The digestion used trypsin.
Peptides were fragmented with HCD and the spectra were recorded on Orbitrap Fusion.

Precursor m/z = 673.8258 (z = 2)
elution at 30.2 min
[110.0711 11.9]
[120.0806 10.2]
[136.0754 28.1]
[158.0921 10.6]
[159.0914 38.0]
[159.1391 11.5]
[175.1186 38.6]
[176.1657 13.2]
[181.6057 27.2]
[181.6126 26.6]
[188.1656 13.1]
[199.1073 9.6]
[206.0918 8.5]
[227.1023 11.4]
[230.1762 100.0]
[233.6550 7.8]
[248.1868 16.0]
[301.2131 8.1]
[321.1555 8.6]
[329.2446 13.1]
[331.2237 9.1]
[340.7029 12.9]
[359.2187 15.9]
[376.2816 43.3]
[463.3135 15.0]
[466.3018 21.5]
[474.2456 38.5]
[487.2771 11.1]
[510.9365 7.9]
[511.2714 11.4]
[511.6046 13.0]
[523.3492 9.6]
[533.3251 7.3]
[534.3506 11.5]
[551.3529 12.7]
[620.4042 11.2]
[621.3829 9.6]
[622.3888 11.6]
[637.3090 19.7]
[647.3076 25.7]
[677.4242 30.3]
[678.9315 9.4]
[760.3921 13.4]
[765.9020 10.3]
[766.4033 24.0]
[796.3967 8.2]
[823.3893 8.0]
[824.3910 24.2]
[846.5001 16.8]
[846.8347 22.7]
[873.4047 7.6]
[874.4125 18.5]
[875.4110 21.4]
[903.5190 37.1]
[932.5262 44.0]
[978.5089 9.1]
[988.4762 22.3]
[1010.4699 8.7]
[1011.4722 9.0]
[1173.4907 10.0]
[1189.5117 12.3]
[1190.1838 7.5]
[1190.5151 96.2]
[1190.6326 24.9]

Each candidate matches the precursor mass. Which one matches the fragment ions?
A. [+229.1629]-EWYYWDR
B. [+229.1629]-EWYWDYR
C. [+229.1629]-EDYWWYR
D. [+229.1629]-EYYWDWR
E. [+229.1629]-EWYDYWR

(C)

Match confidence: very likely
Matched peaks: 175.1186 y1, 474.2456 b2, 159.0914 immonium W, 136.0754 immonium Y, 637.3090 b3, 359.2187 b1, 158.0921 y1-NH3, 331.2237 a1, 321.1555 y2-NH3, 823.3893 b4, 873.4047 y5